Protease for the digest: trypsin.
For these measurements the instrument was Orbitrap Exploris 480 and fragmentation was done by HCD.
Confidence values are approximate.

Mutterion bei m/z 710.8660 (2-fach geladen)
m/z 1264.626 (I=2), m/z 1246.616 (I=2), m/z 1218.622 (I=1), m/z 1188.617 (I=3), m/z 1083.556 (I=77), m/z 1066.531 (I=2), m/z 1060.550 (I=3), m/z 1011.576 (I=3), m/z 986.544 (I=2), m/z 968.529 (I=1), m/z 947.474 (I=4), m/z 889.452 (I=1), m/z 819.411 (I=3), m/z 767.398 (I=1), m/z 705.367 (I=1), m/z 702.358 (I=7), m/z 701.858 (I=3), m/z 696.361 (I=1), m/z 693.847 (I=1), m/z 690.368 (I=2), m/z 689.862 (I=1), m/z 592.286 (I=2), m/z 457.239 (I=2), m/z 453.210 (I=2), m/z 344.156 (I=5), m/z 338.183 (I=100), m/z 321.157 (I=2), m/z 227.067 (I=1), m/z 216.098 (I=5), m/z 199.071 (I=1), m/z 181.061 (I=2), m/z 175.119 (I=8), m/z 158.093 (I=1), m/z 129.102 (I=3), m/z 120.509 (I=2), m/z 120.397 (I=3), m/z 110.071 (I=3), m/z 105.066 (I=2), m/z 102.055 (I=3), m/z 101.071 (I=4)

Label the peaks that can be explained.
y1 +R at 175.119; y2 +Y at 338.183; y3 +D at 453.210; b2 +SQ at 216.098; b3 +Q at 344.156; b4 +L at 457.239; b8 at 968.529; b9 +D at 1083.556; b10 +Y at 1246.616; y1-NH3 at 158.093; y2-NH3 at 321.157; y4-NH3 at 592.286; y5-NH3 at 705.367; y6-NH3 at 819.411; y7-NH3 at 947.474; y8-NH3 at 1060.550; y9-NH3 at 1188.617; b2-NH3 at 199.071; b9-NH3 at 1066.531; a10 at 1218.622; parent-H2O++ at 701.858; parent-NH3++ at 702.358; imm. Q at 101.071

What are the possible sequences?
SQQLQNLRDYR, 0.99